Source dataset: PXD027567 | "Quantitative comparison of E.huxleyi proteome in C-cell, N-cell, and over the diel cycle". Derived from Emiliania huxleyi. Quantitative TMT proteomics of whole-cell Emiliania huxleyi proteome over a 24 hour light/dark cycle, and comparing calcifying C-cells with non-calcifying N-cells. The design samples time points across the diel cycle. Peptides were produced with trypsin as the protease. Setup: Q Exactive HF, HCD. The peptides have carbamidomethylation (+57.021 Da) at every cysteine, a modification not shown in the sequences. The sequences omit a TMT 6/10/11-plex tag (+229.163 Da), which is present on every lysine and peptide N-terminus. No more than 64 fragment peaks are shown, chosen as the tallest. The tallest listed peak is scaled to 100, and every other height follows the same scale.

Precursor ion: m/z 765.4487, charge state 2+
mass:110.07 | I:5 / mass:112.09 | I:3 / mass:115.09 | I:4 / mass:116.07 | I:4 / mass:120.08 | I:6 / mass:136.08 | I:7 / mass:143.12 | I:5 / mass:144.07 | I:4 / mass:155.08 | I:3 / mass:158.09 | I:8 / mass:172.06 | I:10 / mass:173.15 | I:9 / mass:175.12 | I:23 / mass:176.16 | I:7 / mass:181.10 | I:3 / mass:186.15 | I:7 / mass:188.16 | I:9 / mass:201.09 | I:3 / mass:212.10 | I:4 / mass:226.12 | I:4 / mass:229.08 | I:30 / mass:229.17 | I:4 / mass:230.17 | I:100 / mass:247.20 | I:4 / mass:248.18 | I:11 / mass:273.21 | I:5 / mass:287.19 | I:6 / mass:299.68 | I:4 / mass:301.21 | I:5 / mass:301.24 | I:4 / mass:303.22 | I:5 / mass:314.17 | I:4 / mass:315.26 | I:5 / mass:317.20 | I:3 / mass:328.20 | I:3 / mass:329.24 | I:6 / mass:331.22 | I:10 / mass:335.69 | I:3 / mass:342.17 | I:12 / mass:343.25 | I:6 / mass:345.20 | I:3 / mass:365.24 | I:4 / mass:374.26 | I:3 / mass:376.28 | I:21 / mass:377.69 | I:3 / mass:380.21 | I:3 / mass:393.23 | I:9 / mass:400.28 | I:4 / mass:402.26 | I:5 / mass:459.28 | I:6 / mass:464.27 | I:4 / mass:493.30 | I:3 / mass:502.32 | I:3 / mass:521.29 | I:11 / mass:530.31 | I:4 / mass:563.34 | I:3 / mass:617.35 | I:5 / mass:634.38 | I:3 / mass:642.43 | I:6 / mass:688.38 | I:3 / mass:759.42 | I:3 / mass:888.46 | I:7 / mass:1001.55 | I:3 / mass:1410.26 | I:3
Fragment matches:
175.12	y1 +R
642.43	y6
331.22	b1 +T
402.26	b2 +A
459.28	b3 +G
530.31	b4 +A
617.35	b5 +S
688.38	b6 +A
759.42	b7 +A
888.46	b8 +E
1001.55	b9 +L
158.09	y1-NH3
328.20	y3-NH3
303.22	a1
374.26	a2
502.32	a4
112.09	immonium R-NH3
230.17	cleaved tag
Best candidate: TAGASAAELAIGLR
Certainty: 99%
Close rivals: none
Elemental formula: C63[13C]4H117N18[15N]O21
Calculated mass: 1528.8776 Da
Precursor mass error: +3.4 ppm
Explained intensity: 41%
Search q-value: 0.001
Order not shown by the fragments: A10-L13